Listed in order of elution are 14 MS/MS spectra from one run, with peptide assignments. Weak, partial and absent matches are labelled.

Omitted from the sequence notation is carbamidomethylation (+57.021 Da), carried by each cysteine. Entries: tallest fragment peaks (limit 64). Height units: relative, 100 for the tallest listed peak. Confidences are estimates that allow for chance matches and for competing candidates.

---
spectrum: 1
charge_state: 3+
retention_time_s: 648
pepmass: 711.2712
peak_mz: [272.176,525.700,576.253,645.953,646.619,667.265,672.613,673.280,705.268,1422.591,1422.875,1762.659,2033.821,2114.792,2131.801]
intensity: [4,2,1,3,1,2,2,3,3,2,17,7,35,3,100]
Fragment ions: y2 = 272.176, y9^2 = 525.700, b16-H3PO4 = 1762.659, prec-H2O^3 = 705.268, prec = 2131.801
Interpretation: IDAS(+79.97)KNEEDEGHSNSS(+79.97)PR
Match confidence: 0.35
Other possibilities: IDAS(+79.97)KNEEDEGHS(+79.97)NSSPR (0.05); IDAS(+79.97)KNEEDEGHSNS(+79.97)SPR (0.05); IDASKNEEDEGHS(+79.97)NSS(+79.97)PR (0.05)
The site of the modification is ambiguous.

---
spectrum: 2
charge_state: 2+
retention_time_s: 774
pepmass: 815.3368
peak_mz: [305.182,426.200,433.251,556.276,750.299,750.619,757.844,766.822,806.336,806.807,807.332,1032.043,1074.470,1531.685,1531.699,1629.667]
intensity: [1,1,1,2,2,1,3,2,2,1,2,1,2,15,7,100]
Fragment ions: y3 = 305.182, prec-H2O^2 = 806.336, prec-NH3^2 = 806.807, prec = 1629.667
Interpretation: DGGALEEKDS(+79.97)DGAASK
Match confidence: 0.55
Other possibilities: none

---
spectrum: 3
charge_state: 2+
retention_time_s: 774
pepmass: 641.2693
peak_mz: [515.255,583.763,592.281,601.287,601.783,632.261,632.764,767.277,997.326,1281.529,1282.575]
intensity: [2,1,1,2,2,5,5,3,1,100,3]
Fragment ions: y5 = 767.277, y7 = 997.326, b4 = 515.255, prec-H3PO4^2 = 592.281, prec-H2O^2 = 632.261, prec-NH3^2 = 632.764, prec = 1281.529
Interpretation: RKDDSY(+79.97)FDR
Match confidence: 0.70
Other possibilities: RKDDS(+79.97)YFDR (0.20)
The site of the modification is ambiguous.

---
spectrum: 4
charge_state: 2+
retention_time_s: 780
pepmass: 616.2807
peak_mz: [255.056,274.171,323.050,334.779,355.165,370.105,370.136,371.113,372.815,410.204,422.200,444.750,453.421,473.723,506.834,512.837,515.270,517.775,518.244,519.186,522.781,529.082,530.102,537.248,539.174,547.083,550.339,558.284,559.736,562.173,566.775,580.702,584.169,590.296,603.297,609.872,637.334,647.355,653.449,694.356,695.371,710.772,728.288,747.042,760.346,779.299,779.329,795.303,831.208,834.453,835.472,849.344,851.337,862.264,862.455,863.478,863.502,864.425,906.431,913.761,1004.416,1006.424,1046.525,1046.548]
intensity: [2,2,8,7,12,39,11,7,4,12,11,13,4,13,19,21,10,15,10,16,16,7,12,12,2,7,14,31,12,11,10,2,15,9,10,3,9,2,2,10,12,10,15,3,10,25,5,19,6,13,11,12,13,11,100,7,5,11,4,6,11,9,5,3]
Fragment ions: y3 = 370.105, y8 = 779.299, y10 = 1004.416, b6 = 637.334, b7 = 694.356, b9 = 862.455, y10-H3PO4 = 906.431, internal-PQPS = 410.204
Interpretation: ARPQPSGPAPS(+79.97)S
Match confidence: 0.65
Other possibilities: ARPQPSGPAPSS(+79.97) (0.20)
The site of the modification is ambiguous.

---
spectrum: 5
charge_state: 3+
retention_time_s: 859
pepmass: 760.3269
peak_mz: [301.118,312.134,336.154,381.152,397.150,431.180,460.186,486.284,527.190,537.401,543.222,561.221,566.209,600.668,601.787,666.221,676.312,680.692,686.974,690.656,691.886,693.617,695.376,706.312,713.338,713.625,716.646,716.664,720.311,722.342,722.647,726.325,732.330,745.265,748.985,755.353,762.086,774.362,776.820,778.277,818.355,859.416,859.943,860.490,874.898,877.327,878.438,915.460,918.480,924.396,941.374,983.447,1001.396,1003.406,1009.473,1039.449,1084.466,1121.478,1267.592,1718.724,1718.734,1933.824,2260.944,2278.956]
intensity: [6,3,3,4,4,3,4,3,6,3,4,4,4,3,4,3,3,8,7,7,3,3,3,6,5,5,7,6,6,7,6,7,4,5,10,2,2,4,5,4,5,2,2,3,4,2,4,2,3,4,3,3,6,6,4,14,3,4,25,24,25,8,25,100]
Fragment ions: y12 = 1267.592, y17 = 1718.734, y19 = 1933.824, y21^2 = 1039.449, b6 = 561.221, y18-H3PO4^2 = 874.898, b6-H2O = 543.222, b21-NH3^2 = 1001.396, prec = 2278.956
Interpretation: NSGSSQGLGGS(+79.97)PGSHSHTTMANK
Match confidence: 0.45
Other possibilities: none

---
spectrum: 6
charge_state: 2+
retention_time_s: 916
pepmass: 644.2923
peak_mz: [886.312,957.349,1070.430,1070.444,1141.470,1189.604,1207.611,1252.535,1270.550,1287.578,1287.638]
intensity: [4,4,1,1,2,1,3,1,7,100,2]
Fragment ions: b6 = 886.312, b7 = 957.349, b8 = 1070.430, b9 = 1141.470, prec = 1287.578
Interpretation: NRQEY(+79.97)DALAK
Match confidence: 0.90
Other possibilities: none
Formula: C51H83N16O21P
Theoretical neutral mass: 1286.5656 Da
Explained intensity: 88%
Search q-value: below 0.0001

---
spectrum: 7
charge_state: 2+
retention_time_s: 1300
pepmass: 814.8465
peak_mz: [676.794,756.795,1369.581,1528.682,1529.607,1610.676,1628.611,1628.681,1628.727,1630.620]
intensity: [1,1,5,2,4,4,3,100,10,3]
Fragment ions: y11 = 1369.581, y12 = 1529.607, y12-NH3^2 = 756.795, prec = 1628.681
Interpretation: VCGHTY(+79.97)EEDAIVR
Match confidence: 0.55
Other possibilities: VCGHT(+79.97)YEEDAIVR (0.05)
The site of the modification is ambiguous.

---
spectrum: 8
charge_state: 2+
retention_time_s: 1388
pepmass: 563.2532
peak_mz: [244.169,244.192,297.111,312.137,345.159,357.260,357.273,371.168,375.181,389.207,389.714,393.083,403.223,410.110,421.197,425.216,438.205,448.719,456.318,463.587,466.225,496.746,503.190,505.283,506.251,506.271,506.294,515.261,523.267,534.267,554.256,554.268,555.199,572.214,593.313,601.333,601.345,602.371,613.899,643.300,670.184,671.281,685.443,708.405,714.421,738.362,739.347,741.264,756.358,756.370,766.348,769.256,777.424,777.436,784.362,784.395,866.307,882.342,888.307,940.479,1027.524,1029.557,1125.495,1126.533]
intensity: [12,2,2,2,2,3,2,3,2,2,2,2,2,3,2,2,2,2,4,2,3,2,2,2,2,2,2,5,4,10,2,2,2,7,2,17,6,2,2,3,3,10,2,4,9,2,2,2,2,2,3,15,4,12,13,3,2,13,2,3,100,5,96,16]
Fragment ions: y2 = 244.169, y4 = 456.318, y6 = 708.405, y7^2 = 438.205, b5 = 670.184, b6 = 769.256, b7 = 882.342, y7-H3PO4 = 777.424, b5-H3PO4 = 572.214, b6-H3PO4 = 671.281, b7-H3PO4 = 784.362, a6 = 741.264, prec = 1125.495
Interpretation: SYS(+79.97)HDVLPK
Match confidence: 0.90
Other possibilities: S(+79.97)YSHDVLPK (0.10)
The site of the modification is ambiguous.
Formula: C47H73N12O18P
Theoretical neutral mass: 1124.4903 Da
Explained intensity: 40%
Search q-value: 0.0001

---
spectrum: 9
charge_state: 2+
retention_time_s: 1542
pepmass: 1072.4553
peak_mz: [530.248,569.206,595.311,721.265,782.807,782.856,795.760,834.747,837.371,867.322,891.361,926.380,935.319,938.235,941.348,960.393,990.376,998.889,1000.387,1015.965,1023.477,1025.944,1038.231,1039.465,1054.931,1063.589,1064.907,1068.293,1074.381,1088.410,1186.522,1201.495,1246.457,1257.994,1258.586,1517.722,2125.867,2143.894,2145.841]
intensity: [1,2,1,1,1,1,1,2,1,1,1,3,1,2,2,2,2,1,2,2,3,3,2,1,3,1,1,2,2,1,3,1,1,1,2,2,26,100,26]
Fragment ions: y8 = 926.380, y9 = 1039.465, y10 = 1186.522, y6-NH3 = 721.265, b9-NH3 = 941.348, b10-NH3 = 1088.410, b11-NH3 = 1201.495, prec-H3PO4^2 = 1023.477, prec = 2143.894
Interpretation: QPEDDSSQAFISTQNGS(+79.97)PR
Match confidence: 0.55
Other possibilities: none

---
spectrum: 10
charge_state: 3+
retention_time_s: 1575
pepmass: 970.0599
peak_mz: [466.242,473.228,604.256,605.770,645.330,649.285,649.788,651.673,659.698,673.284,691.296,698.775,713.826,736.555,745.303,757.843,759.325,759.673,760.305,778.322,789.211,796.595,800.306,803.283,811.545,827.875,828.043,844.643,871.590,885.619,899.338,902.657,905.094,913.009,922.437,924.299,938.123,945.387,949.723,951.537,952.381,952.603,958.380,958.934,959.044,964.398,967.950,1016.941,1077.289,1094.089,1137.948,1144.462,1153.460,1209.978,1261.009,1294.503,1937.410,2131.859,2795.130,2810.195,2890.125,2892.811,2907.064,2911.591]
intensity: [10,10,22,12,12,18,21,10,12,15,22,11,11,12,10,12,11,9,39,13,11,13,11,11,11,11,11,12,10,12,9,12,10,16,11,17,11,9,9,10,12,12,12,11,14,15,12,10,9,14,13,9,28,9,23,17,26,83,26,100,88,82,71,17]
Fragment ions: y10^2 = 605.770, y11^2 = 649.285, y21^2 = 1209.978, b6 = 604.256, b7 = 691.296, b8 = 778.322, y18-H3PO4^2 = 1016.941, y20-NH3^2 = 1144.462, b7-H2O = 673.284, b8-H2O = 760.305, b10-NH3 = 945.387, prec-NH3^3 = 964.398, y11^2 isotope = 649.788
Interpretation: VDSSTNSSPSPQQS(+79.97)ESLS(+79.97)PAHTSDFR
Match confidence: 0.20
Other possibilities: VDSSTNSSPS(+79.97)PQQSESLS(+79.97)PAHTSDFR (0.05); VDSSTNSSPSPQQS(+79.97)ESLSPAHTS(+79.97)DFR (0.05); VDSSTNSSPSPQQSES(+79.97)LS(+79.97)PAHTSDFR (0.05)
The site of the modification is ambiguous.

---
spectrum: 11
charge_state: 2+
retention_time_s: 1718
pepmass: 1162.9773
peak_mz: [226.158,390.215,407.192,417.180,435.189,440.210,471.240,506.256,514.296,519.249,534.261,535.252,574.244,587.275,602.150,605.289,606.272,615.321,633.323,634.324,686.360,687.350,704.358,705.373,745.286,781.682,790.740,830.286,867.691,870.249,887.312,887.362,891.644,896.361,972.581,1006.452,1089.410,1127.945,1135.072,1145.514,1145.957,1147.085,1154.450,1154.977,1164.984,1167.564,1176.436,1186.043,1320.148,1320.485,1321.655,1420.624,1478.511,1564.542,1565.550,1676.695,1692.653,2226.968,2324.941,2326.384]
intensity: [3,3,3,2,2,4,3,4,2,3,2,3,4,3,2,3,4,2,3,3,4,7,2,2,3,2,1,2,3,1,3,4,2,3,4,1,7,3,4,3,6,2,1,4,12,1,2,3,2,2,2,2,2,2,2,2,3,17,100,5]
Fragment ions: y4 = 519.249, y5 = 606.272, y7 = 830.286, y8 = 887.312, y10 = 1089.410, y11 = 1176.436, y13 = 1320.485, y15 = 1564.542, y17 = 1692.653, y18^2 = 896.361, b4 = 435.189, b5 = 534.261, b6 = 633.323, b7 = 704.358, b4-H2O = 417.180, b6-H2O = 615.321, b7-H2O = 686.360, b15-H2O = 1420.624, a4 = 407.192, prec-NH3^2 = 1154.450, prec = 2324.941, y15 isotope = 1565.550
Interpretation: ADFTVVAGDEGSSTTGGS(+79.97)SEENK
Match confidence: 0.90
Other possibilities: none
Formula: C90H142N25O45P
Theoretical neutral mass: 2323.9329 Da
Explained intensity: 54%
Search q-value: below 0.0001

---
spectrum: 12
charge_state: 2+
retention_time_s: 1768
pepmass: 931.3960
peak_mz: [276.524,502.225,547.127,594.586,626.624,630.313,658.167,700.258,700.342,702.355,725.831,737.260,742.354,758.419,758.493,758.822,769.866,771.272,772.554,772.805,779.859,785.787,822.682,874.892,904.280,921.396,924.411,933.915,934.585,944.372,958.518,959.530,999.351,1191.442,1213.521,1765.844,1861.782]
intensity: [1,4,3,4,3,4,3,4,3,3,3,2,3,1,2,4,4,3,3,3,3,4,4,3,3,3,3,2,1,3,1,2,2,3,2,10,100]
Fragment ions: y5 = 630.313, y6 = 758.419, y8 = 958.518, y12^2 = 779.859, b4 = 547.127, b7 = 904.280, b8-H2O = 999.351
Interpretation: DMGY(+79.97)GNWISKPQEEK
Match confidence: 0.90
Other possibilities: none
Formula: C78H117N20O29PS
Theoretical neutral mass: 1860.7754 Da
Explained intensity: 8%
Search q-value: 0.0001

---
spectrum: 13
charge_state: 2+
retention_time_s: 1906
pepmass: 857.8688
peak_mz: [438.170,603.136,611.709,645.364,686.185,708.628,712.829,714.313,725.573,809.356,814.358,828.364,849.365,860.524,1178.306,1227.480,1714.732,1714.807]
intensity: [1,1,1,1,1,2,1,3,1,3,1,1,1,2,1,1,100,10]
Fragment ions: y5 = 645.364, y11^2 = 714.313, y13^2 = 814.358, prec-NH3^2 = 849.365, prec = 1714.732
Interpretation: SAEHY(+79.97)TETALDEIR
Match confidence: 0.45
Other possibilities: SAEHYT(+79.97)ETALDEIR (0.05); SAEHYTET(+79.97)ALDEIR (0.05)
The site of the modification is ambiguous.

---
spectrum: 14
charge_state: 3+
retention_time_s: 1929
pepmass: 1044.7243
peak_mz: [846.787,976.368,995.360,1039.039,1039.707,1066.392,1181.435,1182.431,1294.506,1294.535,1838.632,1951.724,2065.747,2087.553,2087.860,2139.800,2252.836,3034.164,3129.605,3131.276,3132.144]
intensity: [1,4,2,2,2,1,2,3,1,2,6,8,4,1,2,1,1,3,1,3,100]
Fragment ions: y8 = 995.360, y9 = 1066.392, y10 = 1181.435, y11 = 1294.506, b15 = 1838.632, b16 = 1951.724, b16^2 = 976.368, prec-NH3^3 = 1039.039, prec = 3132.144, y10 isotope = 1182.431
Interpretation: S(+79.97)QLDDHPESDDEENFIDANDDEDMEK
Match confidence: 0.35
Other possibilities: SQLDDHPES(+79.97)DDEENFIDANDDEDMEK (0.25)
The site of the modification is ambiguous.

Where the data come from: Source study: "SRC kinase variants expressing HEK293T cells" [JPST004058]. The biological material was derived from Homo sapiens. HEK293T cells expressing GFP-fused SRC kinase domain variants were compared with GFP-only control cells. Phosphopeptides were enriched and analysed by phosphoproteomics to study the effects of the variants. Sample conditions: strain: HEK293T; material: cell lysate; extract: TiO2 phosphopeptide enrichment. Proteolysis: trypsin.